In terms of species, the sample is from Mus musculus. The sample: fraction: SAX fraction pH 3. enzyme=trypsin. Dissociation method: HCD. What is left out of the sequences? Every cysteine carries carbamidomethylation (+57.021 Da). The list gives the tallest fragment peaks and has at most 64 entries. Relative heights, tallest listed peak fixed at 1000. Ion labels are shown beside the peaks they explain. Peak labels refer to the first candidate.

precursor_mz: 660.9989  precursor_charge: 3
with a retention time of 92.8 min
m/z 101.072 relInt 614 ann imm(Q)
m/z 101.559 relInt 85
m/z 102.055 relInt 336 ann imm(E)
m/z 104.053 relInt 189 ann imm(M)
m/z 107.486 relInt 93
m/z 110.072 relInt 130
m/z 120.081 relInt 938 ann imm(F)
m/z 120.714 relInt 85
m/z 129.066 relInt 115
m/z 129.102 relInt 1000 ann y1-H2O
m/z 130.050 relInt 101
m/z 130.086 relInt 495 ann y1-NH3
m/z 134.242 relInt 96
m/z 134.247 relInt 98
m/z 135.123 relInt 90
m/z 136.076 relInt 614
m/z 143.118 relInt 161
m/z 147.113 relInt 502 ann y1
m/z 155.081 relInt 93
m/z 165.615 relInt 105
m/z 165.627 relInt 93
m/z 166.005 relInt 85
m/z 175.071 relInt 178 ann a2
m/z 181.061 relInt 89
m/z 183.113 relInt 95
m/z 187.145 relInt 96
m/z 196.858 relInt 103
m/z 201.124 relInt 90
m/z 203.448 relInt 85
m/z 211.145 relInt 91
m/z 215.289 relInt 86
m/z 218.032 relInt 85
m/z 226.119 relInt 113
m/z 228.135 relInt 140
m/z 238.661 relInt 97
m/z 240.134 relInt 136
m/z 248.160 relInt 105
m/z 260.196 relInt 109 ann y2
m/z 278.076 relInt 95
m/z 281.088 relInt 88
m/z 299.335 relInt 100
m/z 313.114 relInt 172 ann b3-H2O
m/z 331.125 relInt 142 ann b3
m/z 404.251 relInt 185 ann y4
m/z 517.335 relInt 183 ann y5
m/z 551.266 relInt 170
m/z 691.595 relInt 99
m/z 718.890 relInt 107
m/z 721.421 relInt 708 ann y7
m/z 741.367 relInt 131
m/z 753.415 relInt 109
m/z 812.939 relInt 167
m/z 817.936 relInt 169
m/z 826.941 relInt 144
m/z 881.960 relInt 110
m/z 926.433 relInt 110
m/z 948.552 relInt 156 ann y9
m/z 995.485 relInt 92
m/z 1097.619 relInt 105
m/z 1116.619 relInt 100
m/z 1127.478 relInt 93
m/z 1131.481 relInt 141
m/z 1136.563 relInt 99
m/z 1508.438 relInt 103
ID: DSQAQRM(ox)AENLGFLGSLK
Assignment confidence: 90%
Modified residues: oxidation on M7; Molecular formula: C83H137N25O29S; Calculated monoisotopic mass: 1979.9735 Da; Error: +0.7 ppm; Bond coverage: 7 of 17; Organism: Mus musculus; Order not shown by the fragments: D1-Q3, A4-E9, N10-L11, G12-F13, G15-S16